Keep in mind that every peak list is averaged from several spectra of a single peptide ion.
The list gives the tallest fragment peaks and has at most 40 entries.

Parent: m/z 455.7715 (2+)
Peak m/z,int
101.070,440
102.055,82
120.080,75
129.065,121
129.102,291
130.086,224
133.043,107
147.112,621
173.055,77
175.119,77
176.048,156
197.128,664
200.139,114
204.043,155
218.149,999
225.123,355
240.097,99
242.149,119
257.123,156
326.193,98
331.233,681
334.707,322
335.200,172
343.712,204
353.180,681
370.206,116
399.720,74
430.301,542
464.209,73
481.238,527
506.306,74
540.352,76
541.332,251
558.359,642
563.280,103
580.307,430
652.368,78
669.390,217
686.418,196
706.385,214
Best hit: Q[-17.0265]LQQVIAK (confidence 99%)
Modifications: cyclisation to pyroglutamate on Q1 | Chemical formula: C41H71N11O12 | Calculated monoisotopic mass: 909.5284 Da | Share of listed intensity explained: 82% | Bonds covered: 6 of 7 | Organism: Mus musculus
Marked peaks:
101.070 → immonium Q
129.102 → y1-18
130.086 → y1-17
147.112 → y1
197.128 → a2
200.139 → y2-18
218.149 → y2
225.123 → b2
242.149 → internal-LQ
257.123 → internal-QQ
331.233 → y3
335.200 → y6-17(2+)
343.712 → y6(2+)
353.180 → b3
370.206 → internal-LQQ
430.301 → y4
464.209 → b4-17
481.238 → b4
541.332 → y5-17
558.359 → y5
563.280 → b5-17
580.307 → b5
669.390 → y6-17
686.418 → y6

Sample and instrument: Source species: Mus musculus. Fragmentation | HCD.